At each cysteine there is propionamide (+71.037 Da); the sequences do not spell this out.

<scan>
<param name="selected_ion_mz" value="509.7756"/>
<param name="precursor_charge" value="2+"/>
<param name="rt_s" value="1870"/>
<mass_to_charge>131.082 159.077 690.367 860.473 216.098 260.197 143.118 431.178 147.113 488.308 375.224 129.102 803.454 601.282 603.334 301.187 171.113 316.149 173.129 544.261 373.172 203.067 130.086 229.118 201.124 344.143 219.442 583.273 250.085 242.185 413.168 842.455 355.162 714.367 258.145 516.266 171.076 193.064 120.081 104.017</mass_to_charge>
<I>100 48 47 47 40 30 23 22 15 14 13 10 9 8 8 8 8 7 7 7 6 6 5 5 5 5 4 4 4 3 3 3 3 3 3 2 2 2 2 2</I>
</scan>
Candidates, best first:
  SAGLSDLDLK	0.99
Modifications: none; Molecular formula: C43H75N11O17; Theoretical neutral mass: 1017.5342 Da; Precursor error: +2.4 ppm; Intensity explained: 90%; Bonds covered: 8 of 9; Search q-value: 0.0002; Measured neutral mass: 1017.537 Da; Stretches of unproven order: S1-A2
Annotated peaks:
129.102: y1-H2O+
130.086: y1-NH3+
131.082: a2+
143.118: int(GL-CO)
147.113: y1+
159.077: b2+
171.113: int(GL)
173.129: int(LS-CO)
201.124: int(LS)
203.067: int(SD)
216.098: b3+
229.118: int(DL)
242.185: y2-H2O+
258.145: int(GLS)
260.197: y2+
316.149: int(LSD)
344.143: int(DLD)
373.172: int(GLSD)
375.224: y3+
431.178: int(SDLD)
488.308: y4+
603.334: y5+
690.367: y6+
803.454: y7+
842.455: y8-H2O+
860.473: y8+

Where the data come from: enzyme=trypsin. The mass spectrometer was Q Exactive.